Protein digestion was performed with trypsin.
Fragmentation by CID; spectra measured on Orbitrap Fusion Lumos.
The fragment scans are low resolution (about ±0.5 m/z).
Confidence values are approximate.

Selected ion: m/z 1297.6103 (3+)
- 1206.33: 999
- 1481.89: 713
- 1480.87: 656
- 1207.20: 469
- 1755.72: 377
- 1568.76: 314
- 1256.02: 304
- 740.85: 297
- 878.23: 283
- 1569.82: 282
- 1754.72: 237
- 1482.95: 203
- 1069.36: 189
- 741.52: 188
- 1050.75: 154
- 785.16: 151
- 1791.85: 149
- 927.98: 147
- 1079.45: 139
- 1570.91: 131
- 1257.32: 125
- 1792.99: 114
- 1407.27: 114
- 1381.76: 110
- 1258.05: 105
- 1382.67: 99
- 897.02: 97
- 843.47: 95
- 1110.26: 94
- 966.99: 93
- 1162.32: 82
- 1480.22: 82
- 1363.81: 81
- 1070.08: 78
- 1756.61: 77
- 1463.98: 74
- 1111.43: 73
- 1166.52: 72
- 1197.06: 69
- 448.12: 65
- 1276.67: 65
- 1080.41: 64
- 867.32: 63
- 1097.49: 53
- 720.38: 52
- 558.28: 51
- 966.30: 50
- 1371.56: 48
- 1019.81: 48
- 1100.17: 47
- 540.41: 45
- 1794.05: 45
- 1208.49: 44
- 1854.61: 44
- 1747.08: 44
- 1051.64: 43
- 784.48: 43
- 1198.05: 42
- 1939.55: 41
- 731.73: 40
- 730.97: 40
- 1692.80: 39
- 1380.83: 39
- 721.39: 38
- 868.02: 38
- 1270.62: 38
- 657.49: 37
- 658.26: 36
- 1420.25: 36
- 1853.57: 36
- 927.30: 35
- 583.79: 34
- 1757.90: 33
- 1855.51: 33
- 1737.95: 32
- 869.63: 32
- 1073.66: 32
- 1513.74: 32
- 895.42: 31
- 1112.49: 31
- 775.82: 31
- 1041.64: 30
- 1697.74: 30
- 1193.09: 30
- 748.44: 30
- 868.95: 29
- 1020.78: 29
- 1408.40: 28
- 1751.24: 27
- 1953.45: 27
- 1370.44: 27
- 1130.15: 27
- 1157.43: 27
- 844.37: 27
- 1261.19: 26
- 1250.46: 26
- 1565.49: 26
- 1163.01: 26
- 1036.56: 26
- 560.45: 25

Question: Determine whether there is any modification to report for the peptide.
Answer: Yes, namely a TMTpro tag on the N-terminus, oxidation on M16 and oxidation on M24.

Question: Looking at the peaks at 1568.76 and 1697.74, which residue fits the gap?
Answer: A residue mass of 129.04, that of glutamate (E), matches the observed gap of 128.98.

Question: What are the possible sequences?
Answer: [+304.2071]-SPASTFALSSQVPDVM[+15.9949]VVGEPTLM[+15.9949]GGEFGDEDER (prob. 99%)

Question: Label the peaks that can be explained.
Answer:
- 1206.33: y22^2
- 1481.89: b12 13C
- 1480.87: b12
- 1568.76: y14
- 1256.02: y23^2
- 740.85: b12^2
- 878.23: y16^2
- 1569.82: y14 13C
- 1754.72: y16
- 1069.36: b18^2
- 1050.75: y19^2
- 785.16: y14^2
- 1791.85: b15
- 1079.45: b8
- 1257.32: y11
- 1792.99: b15 13C
- 1381.76: b11
- 1382.67: b11 13C
- 1110.26: y10
- 1162.32: b20^2
- 1111.43: y10 13C
- 1166.52: b9
- 1080.41: b8 13C
- 867.32: y7
- 1100.17: y20^2
- 895.42: b6
- 1697.74: y15
- 748.44: b5
- 1370.44: y12
- 1157.43: y21^2
- 1261.19: b22^2
- 560.45: b3

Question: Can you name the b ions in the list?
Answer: b3, b5, b6, b8, b9, b11, b12, b15, b18, b20 and b22.